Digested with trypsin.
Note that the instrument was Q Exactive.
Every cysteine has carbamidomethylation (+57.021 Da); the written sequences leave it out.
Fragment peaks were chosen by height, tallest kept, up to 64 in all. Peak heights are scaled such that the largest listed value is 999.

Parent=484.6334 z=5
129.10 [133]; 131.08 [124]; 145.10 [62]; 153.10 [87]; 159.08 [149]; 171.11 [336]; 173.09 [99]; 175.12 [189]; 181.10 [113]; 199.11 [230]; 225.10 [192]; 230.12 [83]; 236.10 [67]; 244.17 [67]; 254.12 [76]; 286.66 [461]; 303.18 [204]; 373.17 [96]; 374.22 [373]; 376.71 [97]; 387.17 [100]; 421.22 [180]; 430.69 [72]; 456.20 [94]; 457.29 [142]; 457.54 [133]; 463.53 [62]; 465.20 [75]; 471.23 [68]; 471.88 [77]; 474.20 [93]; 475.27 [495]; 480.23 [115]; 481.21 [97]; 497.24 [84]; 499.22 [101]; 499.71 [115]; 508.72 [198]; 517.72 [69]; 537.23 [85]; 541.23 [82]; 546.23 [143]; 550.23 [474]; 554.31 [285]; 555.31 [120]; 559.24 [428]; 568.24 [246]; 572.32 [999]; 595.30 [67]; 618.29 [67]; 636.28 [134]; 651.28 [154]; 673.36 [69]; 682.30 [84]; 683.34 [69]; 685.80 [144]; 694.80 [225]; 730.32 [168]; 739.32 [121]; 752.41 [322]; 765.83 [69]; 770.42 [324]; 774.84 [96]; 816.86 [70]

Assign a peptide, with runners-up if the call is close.
HSHHHHSSSTPSSAATPTPTAGAR
How sure: 99%
Alternatives: n/a

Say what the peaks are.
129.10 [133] [n/a]; 131.08 [124] [int SA-CO]; 145.10 [62] [int AT-CO]; 153.10 [87] [n/a]; 159.08 [149] [int SA]; 171.11 [336] [int TP-CO]; 173.09 [99] [int AT]; 175.12 [189] [y1]; 181.10 [113] [int TP-H2O]; 199.11 [230] [int TP]; 225.10 [192] [b2]; 230.12 [83] [int SAA]; 236.10 [67] [n/a]; 244.17 [67] [n/a]; 254.12 [76] [n/a]; 286.66 [461] [y6++]; 303.18 [204] [y3]; 373.17 [96] [int SSTP]; 374.22 [373] [y4]; 376.71 [97] [y8-H2O++]; 387.17 [100] [b6++]; 421.22 [180] [n/a]; 430.69 [72] [b7++]; 456.20 [94] [n/a]; 457.29 [142] [n/a]; 457.54 [133] [n/a]; 463.53 [62] [n/a]; 465.20 [75] [b8-H2O++]; 471.23 [68] [a4]; 471.88 [77] [n/a]; 474.20 [93] [b8++]; 475.27 [495] [y5]; 480.23 [115] [n/a]; 481.21 [97] [b4-H2O]; 497.24 [84] [n/a]; 499.22 [101] [b4]; 499.71 [115] [n/a]; 508.72 [198] [b9-H2O++]; 517.72 [69] [b9++]; 537.23 [85] [n/a]; 541.23 [82] [n/a]; 546.23 [143] [n/a]; 550.23 [474] [n/a]; 554.31 [285] [y6-H2O]; 555.31 [120] [n/a]; 559.24 [428] [b10-H2O++]; 568.24 [246] [b10++]; 572.32 [999] [y6]; 595.30 [67] [y19+++]; 618.29 [67] [n/a]; 636.28 [134] [b5]; 651.28 [154] [b12-H2O++]; 673.36 [69] [y7]; 682.30 [84] [n/a]; 683.34 [69] [n/a]; 685.80 [144] [n/a]; 694.80 [225] [b13-H2O++]; 730.32 [168] [b14-H2O++]; 739.32 [121] [b14++]; 752.41 [322] [y8-H2O]; 765.83 [69] [b15-H2O++]; 770.42 [324] [y8]; 774.84 [96] [b15++]; 816.86 [70] [n/a]